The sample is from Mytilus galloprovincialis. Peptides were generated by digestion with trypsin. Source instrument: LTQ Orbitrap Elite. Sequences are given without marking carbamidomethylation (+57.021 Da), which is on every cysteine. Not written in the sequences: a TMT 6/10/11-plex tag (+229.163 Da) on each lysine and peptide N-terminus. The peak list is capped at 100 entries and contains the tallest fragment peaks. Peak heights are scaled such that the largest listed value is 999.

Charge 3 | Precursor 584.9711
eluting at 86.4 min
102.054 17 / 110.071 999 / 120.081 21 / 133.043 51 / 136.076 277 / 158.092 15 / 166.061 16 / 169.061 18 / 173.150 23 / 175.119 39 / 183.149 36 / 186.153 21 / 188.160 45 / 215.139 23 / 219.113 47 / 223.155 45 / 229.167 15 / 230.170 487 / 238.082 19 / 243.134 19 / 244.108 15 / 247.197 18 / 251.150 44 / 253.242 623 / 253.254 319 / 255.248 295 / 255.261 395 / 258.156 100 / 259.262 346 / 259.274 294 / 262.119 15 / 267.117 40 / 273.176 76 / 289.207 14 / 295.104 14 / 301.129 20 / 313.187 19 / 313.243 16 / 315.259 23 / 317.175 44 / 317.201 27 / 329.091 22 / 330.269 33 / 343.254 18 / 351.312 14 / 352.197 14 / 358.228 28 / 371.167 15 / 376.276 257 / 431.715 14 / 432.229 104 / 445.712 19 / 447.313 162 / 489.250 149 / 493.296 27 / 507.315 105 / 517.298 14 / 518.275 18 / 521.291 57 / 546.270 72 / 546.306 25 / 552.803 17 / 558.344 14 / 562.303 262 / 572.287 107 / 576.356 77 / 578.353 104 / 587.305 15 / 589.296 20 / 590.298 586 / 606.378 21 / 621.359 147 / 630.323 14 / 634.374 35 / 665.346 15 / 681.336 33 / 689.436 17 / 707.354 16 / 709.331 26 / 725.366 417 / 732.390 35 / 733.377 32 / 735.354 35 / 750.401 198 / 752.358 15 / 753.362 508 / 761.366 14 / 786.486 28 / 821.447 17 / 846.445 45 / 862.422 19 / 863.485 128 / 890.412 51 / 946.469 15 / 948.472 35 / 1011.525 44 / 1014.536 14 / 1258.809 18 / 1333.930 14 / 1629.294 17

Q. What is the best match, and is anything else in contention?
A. SDGTYHLENMK, probability 99%

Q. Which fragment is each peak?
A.
102.054: E immonium
110.071: H immonium
136.076: Y immonium
215.139: internal LE-CO
223.155: internal HL-CO
230.170: cleaved tag
243.134: internal LE
251.150: internal HL
289.207: a(1)
301.129: internal YH
317.201: b(1)
376.276: y(1)
432.229: b(2)
445.712: b(6)++
489.250: b(3)
507.315: y(2)
562.303: a(4)
572.287: b(4)-H2O
590.298: b(4)
621.359: y(3)
725.366: a(5)
732.390: y(4)-H2O
733.377: y(4)-NH3
735.354: b(5)-H2O
750.401: y(4)
753.362: b(5)
862.422: a(6)
863.485: y(5)
890.412: b(6)

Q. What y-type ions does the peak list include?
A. y1, y2, y3, y4 and y5.

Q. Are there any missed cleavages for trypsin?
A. There are none.